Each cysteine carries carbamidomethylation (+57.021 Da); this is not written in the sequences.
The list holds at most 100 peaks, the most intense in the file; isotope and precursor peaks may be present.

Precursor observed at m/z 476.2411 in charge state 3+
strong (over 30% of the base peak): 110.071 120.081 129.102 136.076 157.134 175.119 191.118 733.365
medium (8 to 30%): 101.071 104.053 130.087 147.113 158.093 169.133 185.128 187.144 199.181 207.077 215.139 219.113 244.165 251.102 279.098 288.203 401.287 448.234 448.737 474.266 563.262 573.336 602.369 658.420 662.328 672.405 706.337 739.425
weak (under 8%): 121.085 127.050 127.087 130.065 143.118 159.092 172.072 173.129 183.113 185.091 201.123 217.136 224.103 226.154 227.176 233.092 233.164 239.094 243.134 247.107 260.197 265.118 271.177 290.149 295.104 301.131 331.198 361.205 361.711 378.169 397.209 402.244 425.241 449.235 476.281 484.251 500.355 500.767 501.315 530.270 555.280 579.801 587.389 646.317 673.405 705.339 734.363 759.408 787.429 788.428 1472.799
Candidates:
1) NGPVYHIEWSPK, 99%
Chemical formula: C67H95N17O18
Precursor error: -1.8 ppm
Explained intensity: 23%
Bonds covered: 9 of 11
Neutral mass: 1425.701 Da
Residues the ladder does not order: N1-G2, E8-W9
Labelled peaks: y1 147.11; y2 244.17; y3 331.20; y5 646.32; y6 759.41; y7²⁺ 448.74; y8²⁺ 530.27; y9²⁺ 579.80; b2 172.07; y1-H2O 129.10; y1-NH3 130.09; y2-H2O 226.15; H immonium 110.07; Y immonium 136.08; W immonium 159.09; y7²⁺+i 449.24

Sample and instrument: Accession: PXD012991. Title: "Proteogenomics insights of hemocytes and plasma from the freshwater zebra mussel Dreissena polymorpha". The sample is from Dreissena polymorpha. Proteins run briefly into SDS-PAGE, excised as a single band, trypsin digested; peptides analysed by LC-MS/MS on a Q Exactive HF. Proteins were digested with trypsin.